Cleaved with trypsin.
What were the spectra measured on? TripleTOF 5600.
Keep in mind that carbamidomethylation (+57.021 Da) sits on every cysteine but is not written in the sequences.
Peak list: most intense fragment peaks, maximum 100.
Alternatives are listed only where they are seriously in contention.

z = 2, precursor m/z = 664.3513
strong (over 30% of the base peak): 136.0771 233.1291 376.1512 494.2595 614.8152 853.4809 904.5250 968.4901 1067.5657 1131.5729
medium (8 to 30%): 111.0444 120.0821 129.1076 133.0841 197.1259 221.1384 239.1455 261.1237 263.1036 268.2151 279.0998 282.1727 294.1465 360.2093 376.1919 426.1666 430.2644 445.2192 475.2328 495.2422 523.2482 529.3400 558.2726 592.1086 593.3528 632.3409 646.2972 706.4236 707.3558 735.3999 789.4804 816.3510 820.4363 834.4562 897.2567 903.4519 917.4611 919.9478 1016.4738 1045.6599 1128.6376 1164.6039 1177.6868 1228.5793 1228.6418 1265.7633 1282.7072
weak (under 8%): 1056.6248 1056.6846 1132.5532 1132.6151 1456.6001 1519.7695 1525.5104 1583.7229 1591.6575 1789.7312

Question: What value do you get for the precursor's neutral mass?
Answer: Multiplying (m/z − 1.00728) by 2 gives a neutral mass of 1326.688 Da.

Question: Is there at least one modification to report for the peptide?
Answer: Yes, as follows: oxidation on M10.

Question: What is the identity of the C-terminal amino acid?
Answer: Lysine [K].

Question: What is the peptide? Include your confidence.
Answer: {"VPYDFLVSLM[Oxidation]K": 0.99}

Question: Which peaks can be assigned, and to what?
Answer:
ion	m/z
y2	294.1465
y4	494.2595
y6	706.4236
y7	853.4809
y9	1131.5729
y10	1228.6418
y10++	614.8152
b2	197.1259
b7	834.4562
y4-CH4SO	430.2644
y7-CH4SO	789.4804
y9-CH4SO	1067.5657
b8-H2O	903.4519
internal PYD	376.1512
internal YDF	426.1666
imm. F	120.0821
imm. Y	136.0771

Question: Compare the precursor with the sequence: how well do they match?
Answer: Calc. m/z 664.3520, error -1.0 ppm.

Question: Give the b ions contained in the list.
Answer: b2 and b7.